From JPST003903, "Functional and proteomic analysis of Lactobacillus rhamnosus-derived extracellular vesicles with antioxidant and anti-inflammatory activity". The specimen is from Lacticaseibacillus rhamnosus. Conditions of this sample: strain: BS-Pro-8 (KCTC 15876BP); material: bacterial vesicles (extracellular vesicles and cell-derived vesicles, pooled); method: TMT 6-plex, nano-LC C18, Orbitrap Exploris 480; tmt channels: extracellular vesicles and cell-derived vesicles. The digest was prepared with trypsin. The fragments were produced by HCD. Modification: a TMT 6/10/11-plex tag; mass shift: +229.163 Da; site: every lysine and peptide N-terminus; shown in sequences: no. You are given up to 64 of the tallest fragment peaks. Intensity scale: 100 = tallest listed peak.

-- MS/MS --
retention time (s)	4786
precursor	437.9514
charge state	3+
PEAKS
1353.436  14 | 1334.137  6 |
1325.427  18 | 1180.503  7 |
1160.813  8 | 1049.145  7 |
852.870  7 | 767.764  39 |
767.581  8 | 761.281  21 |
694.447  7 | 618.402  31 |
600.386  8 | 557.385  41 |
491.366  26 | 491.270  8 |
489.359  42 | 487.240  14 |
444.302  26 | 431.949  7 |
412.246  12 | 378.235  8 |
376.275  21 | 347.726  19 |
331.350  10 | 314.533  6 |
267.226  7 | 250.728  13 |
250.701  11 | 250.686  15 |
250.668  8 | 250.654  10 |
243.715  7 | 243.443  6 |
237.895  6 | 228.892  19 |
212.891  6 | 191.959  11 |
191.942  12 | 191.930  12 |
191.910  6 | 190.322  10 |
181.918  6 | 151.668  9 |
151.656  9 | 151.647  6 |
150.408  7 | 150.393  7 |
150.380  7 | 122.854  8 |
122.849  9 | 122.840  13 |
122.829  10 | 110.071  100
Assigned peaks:
y1 +K 376.275
y2 +L 489.359
y3 +E 618.402
y4^2 +H 378.235
b2 +LT 444.302
b3 +L 557.385
b4 +H 694.447
b4^2 347.726
b5^2 +E 412.246
y3-18 600.386
prec-18^3 431.949
imm. H 110.071
Proposed peptides:
1. LTLHELK [98%]
Elemental formula: C55[13C]8H108N12[15N]2O15; Calculated monoisotopic mass: 1310.8328 Da; Intensity explained: 42%; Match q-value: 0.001